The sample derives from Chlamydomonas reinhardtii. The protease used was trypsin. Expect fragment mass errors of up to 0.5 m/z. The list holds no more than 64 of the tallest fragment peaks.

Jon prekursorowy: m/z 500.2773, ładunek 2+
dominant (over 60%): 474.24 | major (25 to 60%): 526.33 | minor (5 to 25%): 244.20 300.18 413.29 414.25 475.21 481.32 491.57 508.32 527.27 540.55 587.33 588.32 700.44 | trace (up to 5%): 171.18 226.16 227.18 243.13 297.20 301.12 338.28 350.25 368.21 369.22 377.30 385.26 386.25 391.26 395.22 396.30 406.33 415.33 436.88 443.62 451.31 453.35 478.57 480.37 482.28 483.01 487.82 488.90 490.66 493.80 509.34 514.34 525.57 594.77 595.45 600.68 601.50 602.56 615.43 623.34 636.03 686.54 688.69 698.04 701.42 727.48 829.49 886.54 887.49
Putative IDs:
* LGELLPSDR | secure
Mods: none; Calculated mass: 998.5397 Da; Precursor mass error: +0.4 ppm; Explained intensity: 76%; Bonds covered: 5 of 8; Neutral mass: 998.540 Da; Order not shown by the fragments: P6-R9
Peaks accounted for:
- 474.24: y4
- 526.33: b5
- 587.33: y5
- 413.29: b4
- 475.21: y4 isotope
- 491.57: parent-H2O^2
- 527.27: b5 isotope
- 300.18: b3
- 700.44: y6
- 588.32: y5 isotope
- 508.32: b5-H2O
- 414.25: b4 isotope
- 385.26: a4
- 701.42: y6 isotope
- 395.22: b4-H2O
- 595.45: a6
- 171.18: b2
- 886.54: y8
- 829.49: y7
- 887.49: y8 isotope
- 396.30: b4-H2O isotope